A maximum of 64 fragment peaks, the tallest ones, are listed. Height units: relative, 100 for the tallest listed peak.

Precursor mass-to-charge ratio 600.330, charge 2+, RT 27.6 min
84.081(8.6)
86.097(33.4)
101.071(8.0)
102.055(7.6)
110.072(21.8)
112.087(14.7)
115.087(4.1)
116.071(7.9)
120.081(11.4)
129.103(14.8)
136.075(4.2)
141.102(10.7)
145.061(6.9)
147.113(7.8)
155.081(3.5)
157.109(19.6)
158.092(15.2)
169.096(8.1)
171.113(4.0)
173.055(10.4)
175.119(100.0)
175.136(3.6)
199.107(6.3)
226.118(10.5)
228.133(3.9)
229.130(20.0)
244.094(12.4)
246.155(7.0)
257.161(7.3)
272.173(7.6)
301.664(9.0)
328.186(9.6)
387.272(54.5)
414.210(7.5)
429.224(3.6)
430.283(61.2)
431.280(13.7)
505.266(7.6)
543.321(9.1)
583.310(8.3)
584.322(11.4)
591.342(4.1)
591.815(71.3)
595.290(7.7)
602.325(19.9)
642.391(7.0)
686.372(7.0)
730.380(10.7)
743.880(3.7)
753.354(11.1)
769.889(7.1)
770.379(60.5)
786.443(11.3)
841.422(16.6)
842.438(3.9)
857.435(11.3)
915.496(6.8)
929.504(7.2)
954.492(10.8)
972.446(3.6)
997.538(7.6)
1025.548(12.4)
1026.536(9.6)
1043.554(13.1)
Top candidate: RQEGLADALAR (confidence 0.99)
Formula: C49H86N18O17 | Calculated monoisotopic mass: 1198.6418 Da | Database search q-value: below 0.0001 | Protein's organism: Frankia alni | Observed mass: 1198.645 Da | Residues the ladder does not order: G4-L5
Annotation:
84.081(8.6) (unknown)
86.097(33.4) (imm(L/I))
101.071(8.0) (imm(Q))
102.055(7.6) (imm(E))
110.072(21.8) (unknown)
112.087(14.7) (imm(R-NH3))
115.087(4.1) (unknown)
116.071(7.9) (unknown)
120.081(11.4) (unknown)
129.103(14.8) (unknown)
136.075(4.2) (unknown)
141.102(10.7) (unknown)
145.061(6.9) (unknown)
147.113(7.8) (unknown)
155.081(3.5) (unknown)
157.109(19.6) (y1-H2O+)
158.092(15.2) (y1-NH3+)
169.096(8.1) (unknown)
171.113(4.0) (GL internal)
173.055(10.4) (unknown)
175.119(100.0) (y1+)
175.136(3.6) (unknown)
199.107(6.3) (unknown)
226.118(10.5) (unknown)
228.133(3.9) (unknown)
229.130(20.0) (y2-NH3+)
244.094(12.4) (unknown)
246.155(7.0) (y2+)
257.161(7.3) (unknown)
272.173(7.6) (unknown)
301.664(9.0) (unknown)
328.186(9.6) (b6++)
387.272(54.5) (unknown)
414.210(7.5) (b3+)
429.224(3.6) (unknown)
430.283(61.2) (y4+)
431.280(13.7) (unknown)
505.266(7.6) (unknown)
543.321(9.1) (unknown)
583.310(8.3) (unknown)
584.322(11.4) (b5+)
591.342(4.1) (unknown)
591.815(71.3) (precursor-NH3++)
595.290(7.7) (unknown)
602.325(19.9) (unknown)
642.391(7.0) (unknown)
686.372(7.0) (unknown)
730.380(10.7) (unknown)
743.880(3.7) (unknown)
753.354(11.1) (b7-NH3+)
769.889(7.1) (unknown)
770.379(60.5) (b7+)
786.443(11.3) (y8+)
841.422(16.6) (b8+)
842.438(3.9) (unknown)
857.435(11.3) (unknown)
915.496(6.8) (y9+)
929.504(7.2) (unknown)
954.492(10.8) (b9+)
972.446(3.6) (unknown)
997.538(7.6) (unknown)
1025.548(12.4) (b10+)
1026.536(9.6) (y10-NH3+)
1043.554(13.1) (y10+)

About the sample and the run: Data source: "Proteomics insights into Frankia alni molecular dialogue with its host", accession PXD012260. Sample: Frankia alni ACN14a. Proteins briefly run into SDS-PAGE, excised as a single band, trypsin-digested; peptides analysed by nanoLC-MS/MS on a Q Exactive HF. Sample conditions: strain: ACN14a. Enzymatic digestion was performed using trypsin.